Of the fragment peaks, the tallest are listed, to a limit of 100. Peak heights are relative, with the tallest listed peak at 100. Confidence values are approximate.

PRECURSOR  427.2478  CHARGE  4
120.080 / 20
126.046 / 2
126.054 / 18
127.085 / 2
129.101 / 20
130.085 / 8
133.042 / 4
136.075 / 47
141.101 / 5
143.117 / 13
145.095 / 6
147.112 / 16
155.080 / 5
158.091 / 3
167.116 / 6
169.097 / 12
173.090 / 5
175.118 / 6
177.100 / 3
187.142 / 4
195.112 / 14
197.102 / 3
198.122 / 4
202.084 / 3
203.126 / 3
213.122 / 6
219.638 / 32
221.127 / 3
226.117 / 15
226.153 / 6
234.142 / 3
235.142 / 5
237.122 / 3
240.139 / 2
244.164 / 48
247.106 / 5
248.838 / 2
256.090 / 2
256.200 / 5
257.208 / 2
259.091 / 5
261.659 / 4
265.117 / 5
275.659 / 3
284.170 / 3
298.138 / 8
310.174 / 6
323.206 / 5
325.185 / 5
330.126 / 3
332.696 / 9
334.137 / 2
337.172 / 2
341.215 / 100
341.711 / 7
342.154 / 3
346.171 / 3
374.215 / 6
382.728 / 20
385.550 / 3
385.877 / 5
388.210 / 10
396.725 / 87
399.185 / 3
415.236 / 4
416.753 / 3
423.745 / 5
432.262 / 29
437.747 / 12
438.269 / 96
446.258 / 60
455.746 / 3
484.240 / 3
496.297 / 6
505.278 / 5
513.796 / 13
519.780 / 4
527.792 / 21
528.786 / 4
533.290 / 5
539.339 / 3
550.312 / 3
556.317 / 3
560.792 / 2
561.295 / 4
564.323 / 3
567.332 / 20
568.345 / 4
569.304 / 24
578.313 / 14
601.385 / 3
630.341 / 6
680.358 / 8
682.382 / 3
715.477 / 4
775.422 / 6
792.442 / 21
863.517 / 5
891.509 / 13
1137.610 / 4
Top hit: (cam)-GRPKAPQVYTIPPPK
Probability: 45%
Competing matches: GRPK(cam)APQVYTIPPPK - 25%; other - 30%
These differ only in where the modification sits.
Neutral mass: 1704.962 Da
Labelled peaks, taking the likeliest candidate: y1-H2O at 129.101; y1-NH3 at 130.085; immonium Y at 136.075; internal-AP-CO at 141.101; y1 at 147.112; internal-PP-CO at 167.116; internal-AP at 169.097; internal-PP at 195.112; internal-PQ-CO at 198.122; y4++ at 219.638; internal-PQ at 226.117; y2-H2O at 226.153; internal-YT-CO at 237.122; b4-NH3++ at 240.139; y2 at 244.164; internal-YT-H2O at 247.106; internal-YT at 265.117; b5-NH3++ at 275.659; b5++ at 284.170; y3-H2O at 323.206; internal-PQV at 325.185; b6++ at 332.696; y3 at 341.215; b10+++ at 385.877; b7-NH3++ at 388.210; b7++ at 396.725; b8-NH3++ at 437.747; y4 at 438.269; b8++ at 446.258; b4 at 496.297; b9++ at 527.792; a5 at 539.339; b5 at 567.332; b10-H2O++ at 569.304; b10++ at 578.313; b7-NH3 at 775.422; b7 at 792.442; a8 at 863.517; b8 at 891.509; b10-H2O at 1137.610

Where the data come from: Digested with trypsin. Acquired on Q Exactive with HCD.